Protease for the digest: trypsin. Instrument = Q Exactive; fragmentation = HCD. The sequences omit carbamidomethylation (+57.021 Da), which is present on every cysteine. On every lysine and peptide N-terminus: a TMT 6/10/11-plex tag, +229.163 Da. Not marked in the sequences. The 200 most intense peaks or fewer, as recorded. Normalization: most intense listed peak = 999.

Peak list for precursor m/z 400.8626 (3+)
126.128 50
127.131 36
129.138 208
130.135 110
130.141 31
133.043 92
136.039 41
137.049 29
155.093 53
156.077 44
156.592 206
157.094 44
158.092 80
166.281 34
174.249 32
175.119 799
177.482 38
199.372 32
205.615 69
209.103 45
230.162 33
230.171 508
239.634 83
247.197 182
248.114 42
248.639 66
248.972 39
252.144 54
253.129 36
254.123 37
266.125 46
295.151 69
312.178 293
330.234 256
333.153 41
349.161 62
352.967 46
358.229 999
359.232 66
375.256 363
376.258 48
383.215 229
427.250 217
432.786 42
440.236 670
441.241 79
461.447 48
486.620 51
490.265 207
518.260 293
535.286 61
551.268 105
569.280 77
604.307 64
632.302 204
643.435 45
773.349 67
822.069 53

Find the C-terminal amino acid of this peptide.
R = arginine.

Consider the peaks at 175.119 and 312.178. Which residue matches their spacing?
The distance between the peaks is 137.059, which fits the residue mass of histidine (H), 137.059.

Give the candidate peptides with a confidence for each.
QCNEGAHR [high, 99%]

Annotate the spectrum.
126.13: reporter
127.13: reporter
129.14: reporter
130.14: reporter
130.14: reporter
133.04: imm C(cam)
156.59: y2^2+
157.09: y2^2+ isotope
158.09: y1-17
175.12: y1
209.10: int(AH)
230.17: intact tag
266.13: int(GAH)
295.15: y2-17
312.18: y2
330.23: a1
358.23: b1
359.23: b1 isotope
383.22: y3
440.24: y4
441.24: y4 isotope
490.27: a2
518.26: b2
551.27: y5-18
569.28: y5
604.31: a3
632.30: b3

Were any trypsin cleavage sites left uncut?
No site was missed.

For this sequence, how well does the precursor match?
Against the calculated m/z of 400.8629, the error is -0.7 ppm.

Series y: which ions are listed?
y1, y2, y3, y4 and y5.